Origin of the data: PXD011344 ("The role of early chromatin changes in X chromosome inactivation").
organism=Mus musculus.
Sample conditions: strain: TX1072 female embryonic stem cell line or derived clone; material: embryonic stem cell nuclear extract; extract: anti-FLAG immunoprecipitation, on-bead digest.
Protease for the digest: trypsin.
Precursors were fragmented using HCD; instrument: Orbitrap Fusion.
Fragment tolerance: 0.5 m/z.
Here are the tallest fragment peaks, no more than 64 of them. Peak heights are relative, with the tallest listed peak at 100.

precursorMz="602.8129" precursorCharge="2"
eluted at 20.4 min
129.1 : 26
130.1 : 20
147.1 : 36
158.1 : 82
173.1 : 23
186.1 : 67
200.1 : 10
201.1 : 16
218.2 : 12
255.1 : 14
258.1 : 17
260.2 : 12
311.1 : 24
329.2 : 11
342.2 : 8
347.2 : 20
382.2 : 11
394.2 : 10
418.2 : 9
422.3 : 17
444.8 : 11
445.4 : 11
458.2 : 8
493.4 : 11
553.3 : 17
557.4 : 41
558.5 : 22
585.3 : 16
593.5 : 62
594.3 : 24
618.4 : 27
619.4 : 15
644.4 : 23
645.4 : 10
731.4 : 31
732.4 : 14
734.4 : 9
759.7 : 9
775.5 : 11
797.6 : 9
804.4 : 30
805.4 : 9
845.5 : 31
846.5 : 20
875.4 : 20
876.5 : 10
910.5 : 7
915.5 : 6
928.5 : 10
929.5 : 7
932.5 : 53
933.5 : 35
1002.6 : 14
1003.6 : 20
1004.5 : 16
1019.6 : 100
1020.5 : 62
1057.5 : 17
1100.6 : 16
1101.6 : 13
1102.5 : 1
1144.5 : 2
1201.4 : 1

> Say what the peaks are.
y1	147.1
y2	260.2
y3	347.2
y5	557.4
y6	644.4
y7	731.4
y8	845.5
y9	932.5
y10	1019.6
b2	186.1
y1-H2O	129.1
y3-H2O	329.2
y9-NH3	915.5
y10-NH3	1002.6
b3-H2O	255.1
b4-H2O	342.2
a2	158.1
precursor-H2O 2+	593.5
y6 M+1	645.4
y7 M+1	732.4
y8 M+1	846.5
y9 M+1	933.5
y10 M+1	1020.5

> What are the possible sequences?
1. NASSNSSPLSLK (0.99)